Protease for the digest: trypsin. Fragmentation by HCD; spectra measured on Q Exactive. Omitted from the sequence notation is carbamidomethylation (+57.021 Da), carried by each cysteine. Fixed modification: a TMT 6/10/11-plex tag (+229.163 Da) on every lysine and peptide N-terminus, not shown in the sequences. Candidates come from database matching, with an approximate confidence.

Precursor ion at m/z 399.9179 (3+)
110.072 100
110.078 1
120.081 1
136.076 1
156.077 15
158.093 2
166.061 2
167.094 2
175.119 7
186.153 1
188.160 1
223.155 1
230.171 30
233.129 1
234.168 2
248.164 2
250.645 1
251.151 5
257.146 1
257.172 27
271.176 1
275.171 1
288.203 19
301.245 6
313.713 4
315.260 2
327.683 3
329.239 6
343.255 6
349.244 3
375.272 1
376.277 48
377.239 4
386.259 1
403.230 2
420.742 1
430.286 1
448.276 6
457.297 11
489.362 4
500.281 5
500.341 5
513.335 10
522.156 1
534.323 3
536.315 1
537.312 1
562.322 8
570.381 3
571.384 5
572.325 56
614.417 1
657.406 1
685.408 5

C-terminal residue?
It is lysine (K).

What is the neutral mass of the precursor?
From (m/z − 1.00728) × 3 we get 1196.732 Da.

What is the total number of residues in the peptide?
Residues: 7.

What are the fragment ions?
y1 +K = 376.277 | y2 +H = 513.335 | y2 2+ = 257.172 | y3 2+ +L = 313.713 | b1 +V = 329.239 | b3 +AG = 457.297 | b4 +D = 572.325 | b5 +L = 685.408 | a1 = 301.245 | LH-CO internal = 223.155 | LH internal = 251.151 | imm H = 110.072 | intact tag = 230.171

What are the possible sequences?
- VAGDLHK	probable, 90%